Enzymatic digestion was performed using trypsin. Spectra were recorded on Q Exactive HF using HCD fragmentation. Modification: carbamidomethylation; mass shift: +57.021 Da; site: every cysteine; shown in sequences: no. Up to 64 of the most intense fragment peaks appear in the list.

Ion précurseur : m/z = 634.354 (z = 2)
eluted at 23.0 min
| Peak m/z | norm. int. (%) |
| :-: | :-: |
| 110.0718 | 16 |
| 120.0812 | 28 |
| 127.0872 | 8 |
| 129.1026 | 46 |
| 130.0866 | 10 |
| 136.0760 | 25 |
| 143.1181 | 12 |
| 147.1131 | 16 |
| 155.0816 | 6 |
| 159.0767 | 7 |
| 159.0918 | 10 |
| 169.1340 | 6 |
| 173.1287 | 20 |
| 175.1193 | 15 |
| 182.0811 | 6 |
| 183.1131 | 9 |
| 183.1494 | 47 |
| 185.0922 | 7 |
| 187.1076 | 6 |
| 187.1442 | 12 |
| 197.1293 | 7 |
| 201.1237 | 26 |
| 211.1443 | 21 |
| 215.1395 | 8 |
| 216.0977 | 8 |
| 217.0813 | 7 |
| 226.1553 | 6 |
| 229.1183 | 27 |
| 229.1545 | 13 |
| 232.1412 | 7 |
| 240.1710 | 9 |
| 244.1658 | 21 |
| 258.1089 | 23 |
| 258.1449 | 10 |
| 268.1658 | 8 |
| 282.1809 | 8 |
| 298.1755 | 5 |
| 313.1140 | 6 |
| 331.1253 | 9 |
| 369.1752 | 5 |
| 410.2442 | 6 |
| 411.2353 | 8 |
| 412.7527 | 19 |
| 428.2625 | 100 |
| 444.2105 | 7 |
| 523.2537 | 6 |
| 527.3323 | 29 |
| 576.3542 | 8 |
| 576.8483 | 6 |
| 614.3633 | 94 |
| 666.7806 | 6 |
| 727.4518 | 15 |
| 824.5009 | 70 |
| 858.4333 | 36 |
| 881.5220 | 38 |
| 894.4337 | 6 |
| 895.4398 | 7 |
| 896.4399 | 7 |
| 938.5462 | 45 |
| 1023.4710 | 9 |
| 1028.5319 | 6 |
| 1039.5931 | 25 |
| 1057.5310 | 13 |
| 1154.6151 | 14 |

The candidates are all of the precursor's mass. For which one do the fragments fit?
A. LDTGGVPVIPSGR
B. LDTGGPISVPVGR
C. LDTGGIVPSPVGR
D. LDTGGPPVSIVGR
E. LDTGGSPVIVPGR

Result: B, LDTGGPISVPVGR.

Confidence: 0.99
Labelled peaks: internal GP-28 (127.09), internal GP (155.08), internal TG (159.08), internal VP-28 (169.13), y1 (175.12), internal PI-28 (183.15), internal SV (187.11), internal VP (197.13), a2 (201.12), internal PI (211.14), internal TGG (216.10), internal DT (217.08), b2 (229.12), y2 (232.14), internal GPI (268.17), internal PIS (298.18), internal DTGG (331.13), b4-18 (369.18), y4-17 (411.24), y8(2+) (412.75), y4 (428.26), b5 (444.21), b6-18 (523.25), y5 (527.33), y6 (614.36), y7 (727.45), y8 (824.50), y9 (881.52), y10 (938.55), y11 (1039.59), y12 (1154.62)